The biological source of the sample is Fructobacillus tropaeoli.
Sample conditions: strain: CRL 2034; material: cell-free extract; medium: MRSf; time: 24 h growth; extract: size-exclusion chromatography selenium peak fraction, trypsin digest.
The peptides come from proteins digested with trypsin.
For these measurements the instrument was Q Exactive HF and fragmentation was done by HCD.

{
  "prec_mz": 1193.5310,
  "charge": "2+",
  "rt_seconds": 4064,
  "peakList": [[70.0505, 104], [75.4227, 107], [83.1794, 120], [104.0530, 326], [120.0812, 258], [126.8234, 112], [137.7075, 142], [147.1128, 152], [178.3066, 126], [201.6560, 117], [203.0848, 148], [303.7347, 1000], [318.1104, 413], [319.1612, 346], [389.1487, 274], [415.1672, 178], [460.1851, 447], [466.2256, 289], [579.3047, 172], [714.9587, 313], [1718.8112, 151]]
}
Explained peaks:
147.1128 → y1
319.1612 → y3
466.2256 → y4
579.3047 → y5
318.1104 → b3
389.1487 → b4
460.1851 → b5
203.0848 → internal MA
104.0530 → immonium M
120.0812 → immonium F
Assignment: ADMAAFQQDDEGAATLGDIFGDK (probable)
Elemental formula: C101H152N26O39S; Share of listed intensity explained: 53%; Bond coverage: 7 of 22; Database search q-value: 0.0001; Neutral mass: 2385.047 Da; Order not fixed by the main ion series: A1-M3, F6-D18, G21-D22